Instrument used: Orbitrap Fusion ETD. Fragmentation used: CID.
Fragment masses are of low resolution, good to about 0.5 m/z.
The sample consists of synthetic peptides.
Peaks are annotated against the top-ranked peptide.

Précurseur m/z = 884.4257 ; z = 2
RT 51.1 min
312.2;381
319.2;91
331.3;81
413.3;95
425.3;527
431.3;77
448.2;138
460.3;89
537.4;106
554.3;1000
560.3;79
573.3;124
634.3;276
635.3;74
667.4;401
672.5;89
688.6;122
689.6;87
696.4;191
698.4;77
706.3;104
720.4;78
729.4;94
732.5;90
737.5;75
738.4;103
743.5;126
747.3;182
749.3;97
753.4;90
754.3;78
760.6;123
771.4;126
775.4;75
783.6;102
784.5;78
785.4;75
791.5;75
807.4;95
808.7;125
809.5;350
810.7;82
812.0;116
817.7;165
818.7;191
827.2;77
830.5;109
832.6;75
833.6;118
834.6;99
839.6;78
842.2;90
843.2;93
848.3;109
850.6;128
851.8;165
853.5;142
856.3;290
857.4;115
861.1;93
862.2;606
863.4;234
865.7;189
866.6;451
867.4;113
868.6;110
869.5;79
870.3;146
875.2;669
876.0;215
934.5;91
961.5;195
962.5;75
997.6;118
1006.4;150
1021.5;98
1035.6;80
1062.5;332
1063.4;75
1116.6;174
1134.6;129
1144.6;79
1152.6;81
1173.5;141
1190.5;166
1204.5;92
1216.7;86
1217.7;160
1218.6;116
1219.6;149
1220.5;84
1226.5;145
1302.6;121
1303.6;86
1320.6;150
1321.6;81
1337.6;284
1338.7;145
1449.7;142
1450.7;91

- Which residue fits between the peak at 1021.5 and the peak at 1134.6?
  The two peaks differ by 113.1; this matches leucine or isoleucine (L/I), residue mass 113.1.

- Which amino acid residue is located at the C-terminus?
  Aspartate, symbol D.

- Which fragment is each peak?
  * 319.2 = y3
* 431.3 = b4
* 448.2 = y4
* 560.3 = b5-H2O
* 634.3 = y5
* 635.3 = y5 isotope
* 706.3 = b6
* 747.3 = y6
* 807.4 = b7
* 862.2 = y7
* 863.4 = y7 isotope
* 875.2 = precursor-H2O++
* 961.5 = y8
* 962.5 = y8 isotope
* 1021.5 = b9
* 1062.5 = y9
* 1063.4 = y9 isotope
* 1116.6 = b10-H2O
* 1134.6 = b10
* 1173.5 = y10-NH3
* 1190.5 = y10
* 1302.6 = b11-H2O
* 1320.6 = b11
* 1321.6 = b11 isotope
* 1337.6 = y11
* 1338.7 = y11 isotope
* 1449.7 = b12
* 1450.7 = y12

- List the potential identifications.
    TTDIFQTVDLWEGKD [0.99]

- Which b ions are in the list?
  b4, b6, b7, b9, b10, b11 and b12.

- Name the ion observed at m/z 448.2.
  That's y4 at m/z 448.2, in other words the last 4 residues (EGKD), charge 1+.

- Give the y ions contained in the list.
  y3, y4, y5, y6, y7, y8, y9, y10, y11 and y12.